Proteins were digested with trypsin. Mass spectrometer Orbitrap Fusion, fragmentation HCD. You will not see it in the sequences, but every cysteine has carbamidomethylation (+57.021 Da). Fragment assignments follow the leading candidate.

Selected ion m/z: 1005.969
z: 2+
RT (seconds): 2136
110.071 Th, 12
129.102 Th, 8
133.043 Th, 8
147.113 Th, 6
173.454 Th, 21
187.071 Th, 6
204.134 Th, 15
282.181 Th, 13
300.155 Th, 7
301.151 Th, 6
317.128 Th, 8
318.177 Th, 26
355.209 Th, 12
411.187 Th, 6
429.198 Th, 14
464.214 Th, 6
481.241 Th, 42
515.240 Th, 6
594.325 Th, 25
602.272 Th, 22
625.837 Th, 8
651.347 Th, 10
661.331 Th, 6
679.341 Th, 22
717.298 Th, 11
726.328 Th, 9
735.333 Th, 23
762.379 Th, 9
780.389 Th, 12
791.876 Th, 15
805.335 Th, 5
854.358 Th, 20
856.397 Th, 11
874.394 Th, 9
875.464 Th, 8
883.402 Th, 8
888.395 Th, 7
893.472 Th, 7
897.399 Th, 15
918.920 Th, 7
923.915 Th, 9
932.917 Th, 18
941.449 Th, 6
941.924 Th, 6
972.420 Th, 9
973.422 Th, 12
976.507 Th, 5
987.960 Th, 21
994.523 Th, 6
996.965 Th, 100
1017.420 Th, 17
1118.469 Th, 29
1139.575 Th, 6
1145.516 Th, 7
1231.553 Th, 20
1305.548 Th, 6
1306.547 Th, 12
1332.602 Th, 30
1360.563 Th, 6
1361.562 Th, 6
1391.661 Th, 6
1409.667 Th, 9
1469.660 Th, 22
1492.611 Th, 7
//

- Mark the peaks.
  996.965 -> p-H2O 2+ | 481.241 -> int ELHT | 1332.602 -> y11 | 1118.469 -> y9 | 735.333 -> y12 2+ | 602.272 -> y5 | 1469.660 -> y12 | 679.341 -> b6 | 854.358 -> y7 | 1231.553 -> y10 | 932.917 -> b16 2+ | 1017.420 -> y8 | 897.399 -> b15 2+ | 791.876 -> y13 2+ | 429.198 -> b4 | 110.071 -> imm. H | 780.389 -> b7 | 355.209 -> y3 | 717.298 -> y6 | 856.397 -> y14 2+ | 651.347 -> a6 | 1409.667 -> b12 | 923.915 -> b16-H2O 2+ | 762.379 -> b7-H2O | 726.328 -> y12-H2O 2+ | 133.043 -> imm. C(cam) | 875.464 -> b8-H2O | 129.102 -> y1-H2O | 888.395 -> b15-H2O 2+ | 300.155 -> b3 | 893.472 -> b8 | 661.331 -> b6-H2O | 1139.575 -> b10-H2O | 187.071 -> b2 | 411.187 -> b4-H2O | 994.523 -> b9 | 1391.661 -> b12-H2O | 147.113 -> y1 | 941.449 -> y16 2+ | 515.240 -> y4 | 976.507 -> b9-H2O

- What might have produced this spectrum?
  EGIELHTLTYHDSCHAK, 99%

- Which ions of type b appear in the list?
  b2, b3, b4, b6, b7, b8, b9, b12, b15 and b16.

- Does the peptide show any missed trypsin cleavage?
  No missed sites.

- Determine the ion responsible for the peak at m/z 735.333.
  The annotation at m/z 735.333 is y12 2+, which stands for the last 12 residues (HTLTYHDSCHAK), charge 2+.

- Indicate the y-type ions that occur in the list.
  y1, y3, y4, y5, y6, y7, y8, y9, y10, y11, y12, y13, y14 and y16.